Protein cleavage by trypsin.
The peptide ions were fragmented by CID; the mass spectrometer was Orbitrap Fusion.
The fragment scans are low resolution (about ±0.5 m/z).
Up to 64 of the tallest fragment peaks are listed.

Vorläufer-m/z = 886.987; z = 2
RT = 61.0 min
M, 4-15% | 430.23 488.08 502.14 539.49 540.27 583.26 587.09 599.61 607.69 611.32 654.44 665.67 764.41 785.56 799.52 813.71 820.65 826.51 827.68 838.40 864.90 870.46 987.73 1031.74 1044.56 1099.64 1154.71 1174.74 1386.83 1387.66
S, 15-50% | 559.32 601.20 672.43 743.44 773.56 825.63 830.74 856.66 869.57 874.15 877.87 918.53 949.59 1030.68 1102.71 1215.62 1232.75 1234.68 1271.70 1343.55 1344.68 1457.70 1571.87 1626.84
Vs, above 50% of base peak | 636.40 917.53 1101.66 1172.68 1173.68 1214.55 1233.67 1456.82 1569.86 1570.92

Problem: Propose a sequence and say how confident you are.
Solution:
- SGELDVAALSRDELIGK	firm

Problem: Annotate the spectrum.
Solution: y4 at 430.23 | y5 at 559.32 | y7 at 830.74 | y8 at 917.53 | y9 at 1030.68 | y10 at 1101.66 | y11 at 1172.68 | y11^2 at 587.09 | y12 at 1271.70 | y12^2 at 636.40 | y13 at 1386.83 | b5 at 502.14 | b6 at 601.20 | b7 at 672.43 | b8 at 743.44 | b9 at 856.66 | b11 at 1099.64 | b12 at 1214.55 | b13 at 1343.55 | b14 at 1456.82 | b15 at 1569.86 | b15^2 at 785.56 | b16 at 1626.84 | y11-H2O at 1154.71 | b6-H2O at 583.26 | b7-H2O at 654.44 | b9-H2O at 838.40 | precursor-H2O^2 at 877.87 | y8 isotope at 918.53 | y9 isotope at 1031.74 | y10 isotope at 1102.71 | y11 isotope at 1173.68 | b12 isotope at 1215.62 | b13 isotope at 1344.68 | y13 isotope at 1387.66 | b14 isotope at 1457.70 | b15 isotope at 1570.92